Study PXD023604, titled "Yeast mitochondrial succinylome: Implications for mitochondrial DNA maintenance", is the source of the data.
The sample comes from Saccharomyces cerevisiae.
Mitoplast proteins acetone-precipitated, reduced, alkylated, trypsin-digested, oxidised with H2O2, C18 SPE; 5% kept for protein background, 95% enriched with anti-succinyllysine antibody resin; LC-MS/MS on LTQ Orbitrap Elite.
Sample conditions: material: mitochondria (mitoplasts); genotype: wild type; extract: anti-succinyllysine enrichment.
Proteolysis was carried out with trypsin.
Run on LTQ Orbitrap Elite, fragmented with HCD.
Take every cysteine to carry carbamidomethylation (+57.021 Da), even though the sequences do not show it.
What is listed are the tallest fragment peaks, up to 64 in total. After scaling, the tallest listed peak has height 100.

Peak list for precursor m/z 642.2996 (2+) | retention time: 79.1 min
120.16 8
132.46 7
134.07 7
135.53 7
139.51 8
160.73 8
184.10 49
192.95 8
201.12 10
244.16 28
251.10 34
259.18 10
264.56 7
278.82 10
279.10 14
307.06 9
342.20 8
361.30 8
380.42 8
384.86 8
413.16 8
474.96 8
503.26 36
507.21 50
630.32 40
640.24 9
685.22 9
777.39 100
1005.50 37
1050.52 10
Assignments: 244.16 is y2, 630.32 is y6, 777.39 is y7, 1005.50 is y8, 503.26 is y8++, 279.10 is b2, 507.21 is b3, 251.10 is a2
Ranking:
#1 DYK(succ)FSNANPK: 90%
Modifications: succinylation on K3; Chemical formula: C57H82N14O20; Share of listed intensity explained: 60%; Backbone bonds with an ion: 4 of 9; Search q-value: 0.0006; Precursor neutral mass: 1282.585 Da; Order not shown by the fragments: D1-Y2, S5-N8, P9-K10